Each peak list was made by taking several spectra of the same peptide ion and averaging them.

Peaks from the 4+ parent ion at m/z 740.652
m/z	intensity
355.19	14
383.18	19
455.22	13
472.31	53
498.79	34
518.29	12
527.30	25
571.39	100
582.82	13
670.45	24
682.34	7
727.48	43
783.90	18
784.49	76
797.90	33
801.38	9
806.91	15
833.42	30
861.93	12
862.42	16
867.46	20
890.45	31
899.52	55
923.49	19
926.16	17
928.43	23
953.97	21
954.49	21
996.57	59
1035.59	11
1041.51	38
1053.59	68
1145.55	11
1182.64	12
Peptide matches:
1. AIGDADKEQIGGKPDVALQGPDGGVVAILR [high, 90%]
Mods: none
Molecular formula: C128H215N37O43
Calculated monoisotopic mass: 2958.5774 Da
Bonds covered: 12 of 29
Residues whose order the peaks leave open: A1-Q9, G11-V16, L18-Q19, A27-R30
Fragment annotation: 383.18 (int(PDVA)); 472.31 (y4); 498.79 (y10^2+); 518.29 (y11-18^2+); 527.30 (y11^2+); 571.39 (y5); 582.82 (y12-17^2+); 670.45 (y6); 682.34 (b14-17^2+); 727.48 (y7); 784.49 (y8); 797.90 (b16^2+); 833.42 (b17^2+); 899.52 (y9); 928.43 (b9); 953.97 (b19^2+); 954.49 (b19^2+ isotope); 996.57 (y10); 1035.59 (y11-18); 1041.51 (b10); 1053.59 (y11); 1145.55 (b24^2+)

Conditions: The biological source of the sample is Zea mays. Fragmentation mode: CID.